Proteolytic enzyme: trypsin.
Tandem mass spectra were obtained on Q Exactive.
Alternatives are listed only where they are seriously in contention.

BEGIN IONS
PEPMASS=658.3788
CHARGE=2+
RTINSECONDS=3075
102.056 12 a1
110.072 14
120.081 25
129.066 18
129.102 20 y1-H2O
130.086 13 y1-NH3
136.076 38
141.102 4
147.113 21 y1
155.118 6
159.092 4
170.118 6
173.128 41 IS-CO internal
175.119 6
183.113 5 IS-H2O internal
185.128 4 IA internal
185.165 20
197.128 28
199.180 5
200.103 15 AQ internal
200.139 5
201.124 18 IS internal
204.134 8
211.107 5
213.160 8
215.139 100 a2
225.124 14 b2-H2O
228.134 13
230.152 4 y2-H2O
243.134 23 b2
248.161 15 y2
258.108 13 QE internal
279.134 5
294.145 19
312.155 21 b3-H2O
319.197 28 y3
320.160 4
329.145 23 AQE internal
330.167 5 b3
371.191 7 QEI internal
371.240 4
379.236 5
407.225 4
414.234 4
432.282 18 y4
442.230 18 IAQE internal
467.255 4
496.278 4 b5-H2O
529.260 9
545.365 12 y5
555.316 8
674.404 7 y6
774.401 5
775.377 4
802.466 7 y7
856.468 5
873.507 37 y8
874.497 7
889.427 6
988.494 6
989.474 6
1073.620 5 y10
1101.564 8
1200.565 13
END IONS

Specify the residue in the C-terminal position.
K, lysine.

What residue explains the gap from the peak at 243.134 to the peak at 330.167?
The spacing comes out at 87.033. That corresponds to serine (S), residue mass 87.032.

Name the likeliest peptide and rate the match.
EISIAQEIIATK
Conf.: 0.99